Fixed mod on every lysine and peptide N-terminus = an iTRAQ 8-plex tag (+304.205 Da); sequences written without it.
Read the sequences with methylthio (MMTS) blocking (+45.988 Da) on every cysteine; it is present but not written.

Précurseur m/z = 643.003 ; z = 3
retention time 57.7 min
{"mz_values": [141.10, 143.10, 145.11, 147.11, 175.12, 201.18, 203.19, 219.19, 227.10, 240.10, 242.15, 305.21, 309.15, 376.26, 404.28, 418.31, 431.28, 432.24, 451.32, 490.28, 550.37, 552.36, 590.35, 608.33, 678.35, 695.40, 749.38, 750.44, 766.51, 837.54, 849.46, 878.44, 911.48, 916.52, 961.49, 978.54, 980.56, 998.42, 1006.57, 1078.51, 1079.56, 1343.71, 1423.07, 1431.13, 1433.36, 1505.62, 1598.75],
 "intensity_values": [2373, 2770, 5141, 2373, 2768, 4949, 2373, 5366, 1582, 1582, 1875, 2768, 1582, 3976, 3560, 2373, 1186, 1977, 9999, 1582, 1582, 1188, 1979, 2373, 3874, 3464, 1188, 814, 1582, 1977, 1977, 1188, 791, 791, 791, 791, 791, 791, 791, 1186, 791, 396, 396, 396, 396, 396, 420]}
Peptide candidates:
* AMTLQEAEAFVGAER, probability 99%
Mods: only the fixed ones
Monoisotopic mass: 1925.9824 Da
Intensity explained: 19%
Taxon: Homo sapiens
Measured neutral mass: 1925.987 Da
What each peak is: 376.26 = b1, 678.35 = y6, 175.12 = y1, 608.33 = b3, 749.38 = y7, 878.44 = y8, 1078.51 = y10, 961.49 = b6-NH3, 978.54 = b6

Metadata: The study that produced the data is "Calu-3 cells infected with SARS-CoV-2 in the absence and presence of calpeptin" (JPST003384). Sample origin: Homo sapiens. Digestion enzyme: trypsin. Analysis was carried out on TripleTOF 5600.